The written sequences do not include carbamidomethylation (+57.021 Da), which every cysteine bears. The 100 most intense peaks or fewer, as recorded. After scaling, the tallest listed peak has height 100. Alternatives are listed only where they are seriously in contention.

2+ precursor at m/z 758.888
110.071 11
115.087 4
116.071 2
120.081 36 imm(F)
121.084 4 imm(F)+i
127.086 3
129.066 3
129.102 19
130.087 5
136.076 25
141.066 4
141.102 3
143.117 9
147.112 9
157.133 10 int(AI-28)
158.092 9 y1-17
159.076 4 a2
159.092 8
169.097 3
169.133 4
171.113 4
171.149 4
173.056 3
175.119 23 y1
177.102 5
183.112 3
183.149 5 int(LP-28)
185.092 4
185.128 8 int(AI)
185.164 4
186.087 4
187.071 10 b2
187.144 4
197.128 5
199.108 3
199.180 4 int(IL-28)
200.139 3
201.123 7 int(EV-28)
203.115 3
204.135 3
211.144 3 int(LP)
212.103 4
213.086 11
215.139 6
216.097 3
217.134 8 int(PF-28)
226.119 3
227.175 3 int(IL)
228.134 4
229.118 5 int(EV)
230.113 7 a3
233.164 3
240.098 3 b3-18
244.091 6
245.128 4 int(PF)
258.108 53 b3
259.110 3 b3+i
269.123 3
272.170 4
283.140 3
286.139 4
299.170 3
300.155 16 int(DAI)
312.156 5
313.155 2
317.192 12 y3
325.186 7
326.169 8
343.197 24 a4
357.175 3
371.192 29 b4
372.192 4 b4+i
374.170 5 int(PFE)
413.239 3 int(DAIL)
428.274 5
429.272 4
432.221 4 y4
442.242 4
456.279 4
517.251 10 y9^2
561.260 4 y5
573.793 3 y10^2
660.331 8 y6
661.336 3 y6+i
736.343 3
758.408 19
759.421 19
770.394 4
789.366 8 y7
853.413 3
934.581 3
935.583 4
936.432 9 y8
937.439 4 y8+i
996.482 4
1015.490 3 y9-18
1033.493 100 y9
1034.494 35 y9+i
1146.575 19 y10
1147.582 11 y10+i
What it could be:
#1 ADAILPFEVEDAAR (99%)
Modifications: none; Formula: C67H105N17O23; Theoretical neutral mass: 1515.7569 Da; Bond coverage: 11 of 13; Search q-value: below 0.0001; Observed mass: 1515.761 Da; Residues the ladder does not order: A1-D2

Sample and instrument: Sample from Phaeodactylum tricornutum. Digest: trypsin. Run on Q Exactive Plus.